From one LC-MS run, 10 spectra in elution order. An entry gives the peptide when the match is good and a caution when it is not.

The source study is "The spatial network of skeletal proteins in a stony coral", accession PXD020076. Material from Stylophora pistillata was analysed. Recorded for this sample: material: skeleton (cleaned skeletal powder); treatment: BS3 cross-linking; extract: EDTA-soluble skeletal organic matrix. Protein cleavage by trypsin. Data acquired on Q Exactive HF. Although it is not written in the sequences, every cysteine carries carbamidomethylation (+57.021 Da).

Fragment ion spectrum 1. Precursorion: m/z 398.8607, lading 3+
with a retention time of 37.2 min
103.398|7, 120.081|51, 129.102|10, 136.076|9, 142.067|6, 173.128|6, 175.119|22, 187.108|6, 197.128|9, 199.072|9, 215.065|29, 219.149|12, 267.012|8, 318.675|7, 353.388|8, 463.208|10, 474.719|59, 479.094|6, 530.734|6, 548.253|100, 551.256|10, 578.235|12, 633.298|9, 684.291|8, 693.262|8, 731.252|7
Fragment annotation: 175.119 -> y1 +R | 463.208 -> y3 +QC | 578.235 -> y4 +D | 693.262 -> y5 +N[+0.9840] | 474.719 -> y7(2+) +VR | 548.253 -> y8(2+) +F | 219.149 -> a2 | 120.081 -> imm F
Best match: VFVRN[+0.9840]DQCR (prob. 98%)
Formula: C49H79N17O16S; Precursor mass error: -0.7 ppm; Bond coverage: 6 of 8

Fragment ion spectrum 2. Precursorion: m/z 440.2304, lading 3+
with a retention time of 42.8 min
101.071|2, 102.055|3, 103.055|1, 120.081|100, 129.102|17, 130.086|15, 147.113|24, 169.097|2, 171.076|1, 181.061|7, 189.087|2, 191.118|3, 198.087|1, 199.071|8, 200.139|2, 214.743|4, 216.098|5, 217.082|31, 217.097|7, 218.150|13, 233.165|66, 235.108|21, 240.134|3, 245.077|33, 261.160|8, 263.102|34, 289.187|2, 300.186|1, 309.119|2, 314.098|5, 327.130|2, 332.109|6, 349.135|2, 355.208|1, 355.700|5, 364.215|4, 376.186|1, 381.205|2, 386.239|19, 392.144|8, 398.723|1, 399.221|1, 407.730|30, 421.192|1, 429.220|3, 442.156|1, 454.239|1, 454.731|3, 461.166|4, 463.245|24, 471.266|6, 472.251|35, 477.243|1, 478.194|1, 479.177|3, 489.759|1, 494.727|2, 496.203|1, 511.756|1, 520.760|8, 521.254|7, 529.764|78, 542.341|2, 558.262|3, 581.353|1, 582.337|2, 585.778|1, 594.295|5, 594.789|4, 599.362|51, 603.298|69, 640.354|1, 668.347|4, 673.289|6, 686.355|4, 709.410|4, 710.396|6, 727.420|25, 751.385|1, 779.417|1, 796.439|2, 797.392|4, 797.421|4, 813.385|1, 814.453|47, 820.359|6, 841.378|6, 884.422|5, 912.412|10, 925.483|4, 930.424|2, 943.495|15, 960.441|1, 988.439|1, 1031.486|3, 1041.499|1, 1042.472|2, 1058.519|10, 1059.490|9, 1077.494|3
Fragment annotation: 147.113 -> y1 +K | 218.150 -> y2 +A | 289.187 -> y3 +A | 386.239 -> y4 +P | 542.341 -> y5 +R | 599.362 -> y6 +G | 300.186 -> y6(2+) | 727.420 -> y7 +Q | 364.215 -> y7(2+) | 814.453 -> y8 +S | 407.730 -> y8(2+) | 943.495 -> y9 +E | 472.251 -> y9(2+) | 1058.519 -> y10 +N[+0.9840] | 529.764 -> y10(2+) | 603.298 -> y11(2+) +F | 261.160 -> b2 +IF | 376.186 -> b3 +N[+0.9840] | 129.102 -> y1-H2O | 130.086 -> y1-NH3 | 200.139 -> y2-H2O | 582.337 -> y6-NH3 | 710.396 -> y7-NH3 | 355.700 -> y7-NH3(2+) | 796.439 -> y8-H2O | 797.421 -> y8-NH3 | 398.723 -> y8-H2O(2+) | 399.221 -> y8-NH3(2+) | 925.483 -> y9-H2O | 463.245 -> y9-H2O(2+) | 1041.499 -> y10-NH3 | 520.760 -> y10-H2O(2+) | 521.254 -> y10-NH3(2+) | 594.295 -> y11-H2O(2+) | 594.789 -> y11-NH3(2+) | 233.165 -> a2 | 169.097 -> internal PA | 189.087 -> internal ES-CO | 198.087 -> internal SQ-H2O | 199.071 -> internal ES-H2O | 216.098 -> internal SQ | 217.082 -> internal ES | 235.108 -> internal FN[+0.9840]-CO | 240.134 -> internal PAA | 245.077 -> internal N[+0.9840]E | 263.102 -> internal FN[+0.9840] | 314.098 -> internal N[+0.9840]ES-H2O | 332.109 -> internal N[+0.9840]ES | 392.144 -> internal FN[+0.9840]E | 429.220 -> internal SQGR | 479.177 -> internal FN[+0.9840]ES | 101.071 -> imm Q | 102.055 -> imm E | 120.081 -> imm F
Best match: IFN[+0.9840]ESQGRPAAK (prob. 99%)
Formula: C57H91N17O19; Precursor mass error: +1.3 ppm; Bond coverage: 11 of 11

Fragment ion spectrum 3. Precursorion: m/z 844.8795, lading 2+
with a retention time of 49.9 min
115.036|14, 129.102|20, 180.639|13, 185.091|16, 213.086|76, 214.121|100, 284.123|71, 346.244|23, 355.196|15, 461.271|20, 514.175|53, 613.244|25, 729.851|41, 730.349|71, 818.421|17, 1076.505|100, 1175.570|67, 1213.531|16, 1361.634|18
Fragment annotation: 346.244 -> y3 +AKK | 461.271 -> y4 +D | 818.421 -> y7 +EEV | 1076.505 -> y9 +EE | 1175.570 -> y10 +V | 1361.634 -> y12 +DA | 729.851 -> y13(2+) +P | 514.175 -> b5 | 613.244 -> b6 +V | 129.102 -> y1-H2O | 185.091 -> internal DP-CO | 213.086 -> internal DP | 284.123 -> internal PDA | 730.349 -> y13(2+) isotope
Best match: DDPDAVEEEEVDAKK (prob. 99%)
Formula: C69H109N17O32; Precursor mass error: +1.2 ppm; Bond coverage: 7 of 14

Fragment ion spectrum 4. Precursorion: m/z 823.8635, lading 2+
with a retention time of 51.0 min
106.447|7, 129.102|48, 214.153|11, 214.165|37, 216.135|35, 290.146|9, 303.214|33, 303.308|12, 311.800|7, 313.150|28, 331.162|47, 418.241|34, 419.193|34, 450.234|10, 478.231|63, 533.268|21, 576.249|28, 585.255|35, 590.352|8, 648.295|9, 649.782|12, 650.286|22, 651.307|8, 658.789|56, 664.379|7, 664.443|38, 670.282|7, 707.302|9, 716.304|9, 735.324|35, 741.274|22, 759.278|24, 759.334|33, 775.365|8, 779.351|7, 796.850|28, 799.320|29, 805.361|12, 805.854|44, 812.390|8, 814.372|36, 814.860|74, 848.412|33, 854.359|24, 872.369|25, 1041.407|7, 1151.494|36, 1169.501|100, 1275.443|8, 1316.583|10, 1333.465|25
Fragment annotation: 303.214 -> y2 +RK | 418.241 -> y3 +D | 533.268 -> y4 +D | 648.295 -> y5 +D | 735.324 -> y6 +S | 848.412 -> y7 +I | 1169.501 -> y10 +PAE[+23.9581] | 585.255 -> y10(2+) | 1316.583 -> y11 +F | 658.789 -> y11(2+) | 716.304 -> y12(2+) +D | 216.135 -> b2 +SK | 331.162 -> b3 +D | 478.231 -> b4 +F | 799.320 -> b7 +PAE[+23.9581] | 129.102 -> y1-H2O | 1151.494 -> y10-H2O | 576.249 -> y10-H2O(2+) | 649.782 -> y11-H2O(2+) | 707.302 -> y12-H2O(2+) | 313.150 -> b3-H2O | 450.234 -> a4 | 814.860 -> p-H2O(2+)
Best match: SKDFPAEISDDDRK + an aluminium ion in place of three protons (+23.958 Da) (site open) (prob. 90%)

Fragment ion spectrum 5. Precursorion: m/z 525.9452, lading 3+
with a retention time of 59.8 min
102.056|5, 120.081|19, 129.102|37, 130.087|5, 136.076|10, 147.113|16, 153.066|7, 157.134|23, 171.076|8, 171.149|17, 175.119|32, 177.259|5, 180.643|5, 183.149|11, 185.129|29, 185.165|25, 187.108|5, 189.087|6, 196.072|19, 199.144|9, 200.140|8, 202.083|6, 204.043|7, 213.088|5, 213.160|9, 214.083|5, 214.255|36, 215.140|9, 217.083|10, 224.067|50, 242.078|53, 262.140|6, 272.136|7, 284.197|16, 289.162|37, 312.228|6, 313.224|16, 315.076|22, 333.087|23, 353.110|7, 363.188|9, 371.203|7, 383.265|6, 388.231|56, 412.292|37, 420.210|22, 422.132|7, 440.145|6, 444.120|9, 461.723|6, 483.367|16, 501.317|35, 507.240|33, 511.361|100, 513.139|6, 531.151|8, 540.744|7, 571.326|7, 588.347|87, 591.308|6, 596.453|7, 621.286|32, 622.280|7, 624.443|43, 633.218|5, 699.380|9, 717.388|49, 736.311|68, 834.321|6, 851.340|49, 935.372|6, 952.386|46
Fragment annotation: 147.113 -> y1 +K | 262.140 -> y2 +D | 363.188 -> y3 +T | 420.210 -> y4 +G | 507.240 -> y5 +S | 621.286 -> y6 +N | 736.311 -> y7 +N[+0.9840] | 851.340 -> y8 +D | 952.386 -> y9 +T | 200.140 -> b2 +KA | 313.224 -> b3 +L | 412.292 -> b4 +V | 511.361 -> b5 +V | 624.443 -> b6 +I | 129.102 -> y1-H2O | 130.087 -> y1-NH3 | 483.367 -> a5 | 596.453 -> a6 | 284.197 -> internal ALV | 312.228 -> internal LVV | 383.265 -> internal ALVV
Best match: KALVVITDN[+0.9840]NSGTDK (prob. 90%) or KALVVITDNN[+0.9840]SGTDK (prob. 10%)
Formula: C66H114N18O26; Precursor mass error: -0.9 ppm; Bond coverage: 13 of 14

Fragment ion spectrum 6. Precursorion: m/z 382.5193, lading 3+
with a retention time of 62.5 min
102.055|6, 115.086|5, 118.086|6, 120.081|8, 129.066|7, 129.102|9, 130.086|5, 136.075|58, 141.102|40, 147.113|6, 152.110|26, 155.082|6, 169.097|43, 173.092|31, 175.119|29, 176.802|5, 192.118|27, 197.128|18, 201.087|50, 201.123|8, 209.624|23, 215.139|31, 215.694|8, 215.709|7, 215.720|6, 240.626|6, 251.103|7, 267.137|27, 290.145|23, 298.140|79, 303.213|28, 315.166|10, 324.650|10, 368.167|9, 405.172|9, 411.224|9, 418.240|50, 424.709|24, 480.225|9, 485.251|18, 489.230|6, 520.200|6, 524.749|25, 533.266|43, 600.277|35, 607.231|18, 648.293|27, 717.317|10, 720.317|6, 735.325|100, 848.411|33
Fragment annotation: 147.113 -> y1 +K | 303.213 -> y2 +R | 152.110 -> y2(2+) | 418.240 -> y3 +D | 209.624 -> y3(2+) | 533.266 -> y4 +D | 267.137 -> y4(2+) | 648.293 -> y5 +D | 324.650 -> y5(2+) | 735.325 -> y6 +S | 368.167 -> y6(2+) | 848.411 -> y7 +I | 424.709 -> y7(2+) | 489.230 -> y8(2+) +E | 524.749 -> y9(2+) +A | 169.097 -> b2 +PA | 298.140 -> b3 +E | 411.224 -> b4 +I | 129.102 -> y1-H2O | 130.086 -> y1-NH3 | 717.317 -> y6-H2O | 480.225 -> y8-H2O(2+) | 141.102 -> a2 | 173.092 -> internal AE-CO | 201.087 -> internal AE | 201.123 -> internal IS | 102.055 -> imm E
Best match: PAEISDDDRK (prob. 99%)
Formula: C46H76N14O20; Precursor mass error: +0.0 ppm; Bond coverage: 9 of 9

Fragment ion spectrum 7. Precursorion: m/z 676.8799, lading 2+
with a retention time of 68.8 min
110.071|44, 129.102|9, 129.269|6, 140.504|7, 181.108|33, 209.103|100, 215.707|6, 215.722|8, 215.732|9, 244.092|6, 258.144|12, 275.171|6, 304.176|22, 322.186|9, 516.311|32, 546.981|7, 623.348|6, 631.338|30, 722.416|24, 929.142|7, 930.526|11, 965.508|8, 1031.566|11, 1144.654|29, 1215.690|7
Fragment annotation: 275.171 -> y2 +QK | 516.311 -> y4 +QI | 631.338 -> y5 +N[+0.9840] | 930.526 -> y8 +SLV | 1031.566 -> y9 +T | 1144.654 -> y10 +L | 1215.690 -> y11 +A | 209.103 -> b2 +HA | 322.186 -> b3 +L | 623.348 -> b6 +TSL | 722.416 -> b7 +V | 965.508 -> b9 +N[+0.9840]Q | 129.102 -> y1-H2O | 258.144 -> y2-NH3 | 304.176 -> b3-H2O | 181.108 -> a2 | 244.092 -> internal N[+0.9840]Q | 110.071 -> imm H
Best match: HALTSLVN[+0.9840]QIQK (prob. 95%)
Formula: C59H101N17O19; Precursor mass error: -0.5 ppm; Bond coverage: 9 of 11

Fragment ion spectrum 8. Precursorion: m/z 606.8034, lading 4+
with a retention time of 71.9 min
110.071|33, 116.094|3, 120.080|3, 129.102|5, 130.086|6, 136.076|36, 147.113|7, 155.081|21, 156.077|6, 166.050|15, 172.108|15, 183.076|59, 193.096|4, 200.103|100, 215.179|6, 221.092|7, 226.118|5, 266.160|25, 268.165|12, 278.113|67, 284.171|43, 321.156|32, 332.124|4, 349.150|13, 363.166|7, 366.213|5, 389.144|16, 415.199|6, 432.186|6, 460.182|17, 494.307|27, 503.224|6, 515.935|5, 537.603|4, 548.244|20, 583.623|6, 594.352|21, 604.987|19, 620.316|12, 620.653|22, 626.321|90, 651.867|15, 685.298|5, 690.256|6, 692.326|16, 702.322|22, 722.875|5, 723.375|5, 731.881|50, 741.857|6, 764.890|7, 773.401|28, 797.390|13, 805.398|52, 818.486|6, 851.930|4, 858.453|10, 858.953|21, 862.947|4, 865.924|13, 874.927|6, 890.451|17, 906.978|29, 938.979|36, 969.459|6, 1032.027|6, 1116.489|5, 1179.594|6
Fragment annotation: 147.113 -> y1 +K | 284.171 -> y2 +H | 494.307 -> y4 +PL | 818.486 -> y7 +PVQ | 200.103 -> b2 +AQ | 363.166 -> b3 +Y | 548.244 -> b6 +GGA | 702.322 -> b8 +PG | 129.102 -> y1-H2O | 130.086 -> y1-NH3 | 266.160 -> y2-H2O | 183.076 -> b2-NH3 | 460.182 -> b5-NH3 | 685.298 -> b8-NH3 | 797.390 -> b9-H2O | 172.108 -> a2 | 226.118 -> internal GAP | 268.165 -> internal PGL | 278.113 -> internal YGG | 349.150 -> internal QYG | 110.071 -> imm H | 136.076 -> imm Y
Best match: AQYGGAPGLMCDN[+0.9840]IRPVQPLHK isolated at M+1 (prob. 85%)
Formula: C105H167N31O31S2; Bond coverage: 8 of 21

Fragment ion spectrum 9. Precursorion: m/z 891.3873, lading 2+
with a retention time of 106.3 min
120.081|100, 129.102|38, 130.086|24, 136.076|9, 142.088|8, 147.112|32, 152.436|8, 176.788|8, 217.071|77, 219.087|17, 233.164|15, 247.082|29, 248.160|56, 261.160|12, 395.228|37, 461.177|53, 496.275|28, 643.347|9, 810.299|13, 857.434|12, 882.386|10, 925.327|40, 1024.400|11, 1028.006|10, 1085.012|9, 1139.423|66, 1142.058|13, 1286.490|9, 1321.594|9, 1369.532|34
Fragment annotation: 147.112 -> y1 +K | 248.160 -> y2 +T | 395.228 -> y3 +F | 496.275 -> y4 +T | 643.347 -> y5 +F | 857.434 -> y7 +VD | 1321.594 -> y11 | 461.177 -> b4 | 810.299 -> b7 +SFD | 925.327 -> b8 +D | 1024.400 -> b9 +V | 1139.423 -> b10 +D | 1286.490 -> b11 +F | 129.102 -> y1-H2O | 130.086 -> y1-NH3 | 1369.532 -> b12-H2O | 882.386 -> p-H2O(2+) | 120.081 -> imm F
Best match: HSVDSFDDVDFTFTK and a sodium ion in place of a proton (+21.982 Da), position not fixed by the fragments (prob. 90%)

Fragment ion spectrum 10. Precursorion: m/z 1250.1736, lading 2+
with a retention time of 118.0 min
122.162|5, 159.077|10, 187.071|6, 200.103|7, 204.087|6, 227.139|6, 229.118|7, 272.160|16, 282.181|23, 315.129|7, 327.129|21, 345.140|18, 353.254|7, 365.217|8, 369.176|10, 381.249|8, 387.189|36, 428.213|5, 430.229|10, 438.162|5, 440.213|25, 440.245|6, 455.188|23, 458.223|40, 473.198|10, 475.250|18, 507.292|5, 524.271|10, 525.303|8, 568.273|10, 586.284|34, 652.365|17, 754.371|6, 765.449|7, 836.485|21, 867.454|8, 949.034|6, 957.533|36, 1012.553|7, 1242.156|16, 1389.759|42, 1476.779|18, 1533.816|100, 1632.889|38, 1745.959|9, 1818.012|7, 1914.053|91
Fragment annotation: 524.271 -> y4 | 652.365 -> y5 +K | 765.449 -> y6 +L | 836.485 -> y7 +A | 1389.759 -> y12 | 1476.779 -> y13 +S | 1533.816 -> y14 +G | 1632.889 -> y15 +V | 1745.959 -> y16 +L | 1914.053 -> y18 +PA | 957.533 -> y18(2+) | 159.077 -> b2 +SA | 272.160 -> b3 +I | 387.189 -> b4 +D | 458.223 -> b5 +A | 586.284 -> b6 +Q | 754.371 -> b8 +PA | 867.454 -> b9 +L | 1012.553 -> y19-H2O(2+) | 369.176 -> b4-H2O | 440.213 -> b5-H2O | 568.273 -> b6-H2O | 430.229 -> a5 | 187.071 -> internal DA | 200.103 -> internal AQ | 229.118 -> internal ID | 282.181 -> internal PAL | 315.129 -> internal DAQ | 381.249 -> internal PALV | 428.213 -> internal IDAQ | 525.303 -> internal PALVGS
Best match: SAIDAQPALVGSPVLEDALKETFK (prob. 75%)